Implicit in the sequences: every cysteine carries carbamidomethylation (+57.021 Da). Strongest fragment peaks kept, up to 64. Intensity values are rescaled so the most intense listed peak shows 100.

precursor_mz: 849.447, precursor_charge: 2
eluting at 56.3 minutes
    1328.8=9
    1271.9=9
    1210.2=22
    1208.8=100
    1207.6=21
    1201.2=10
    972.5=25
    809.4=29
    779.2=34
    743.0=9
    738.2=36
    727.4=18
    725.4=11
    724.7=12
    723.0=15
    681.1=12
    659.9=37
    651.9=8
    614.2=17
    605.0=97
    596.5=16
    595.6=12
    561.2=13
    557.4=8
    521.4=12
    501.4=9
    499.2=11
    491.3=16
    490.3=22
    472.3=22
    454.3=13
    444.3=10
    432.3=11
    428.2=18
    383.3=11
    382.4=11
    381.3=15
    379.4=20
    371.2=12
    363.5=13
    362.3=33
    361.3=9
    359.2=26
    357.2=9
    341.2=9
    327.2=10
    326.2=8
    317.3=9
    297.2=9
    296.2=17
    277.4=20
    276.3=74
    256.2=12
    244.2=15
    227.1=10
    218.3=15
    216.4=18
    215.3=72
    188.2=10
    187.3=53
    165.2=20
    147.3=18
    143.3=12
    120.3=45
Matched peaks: 120.3 = F immonium, 147.3 = y1, 187.3 = a2, 215.3 = b2, 218.3 = y2, 362.3 = b3, 432.3 = y4, 490.3 = b4, 605.0 = y11^2, 659.9 = y12-18^2, 724.7 = y6, 1208.8 = y11
Candidates, best first:
* TLFQPQTGTYQ[Deamidated]TLAK: 55%
* TLFQPQTGTYQTLAK picked at isotope +1: 25%
* TLFQPQ[Deamidated]TGTYQTLAK: 5%
Protein: SEC24 homolog C, COPII coat complex component (Sec24c, G3X972); Location: 673-687; Taxon: Mus musculus

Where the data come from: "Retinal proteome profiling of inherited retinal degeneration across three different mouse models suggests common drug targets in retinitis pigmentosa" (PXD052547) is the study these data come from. Material from Mus musculus was analysed. Recorded for this sample: material: retina; genotype: RhoP23H/WT heterozygous; health: retinitis pigmentosa model (autosomal dominant). Digest: trypsin. Peptides were fragmented with HCD and the spectra were recorded on Orbitrap Fusion Lumos. Low-resolution MS/MS; allow 0.5 m/z on fragment masses.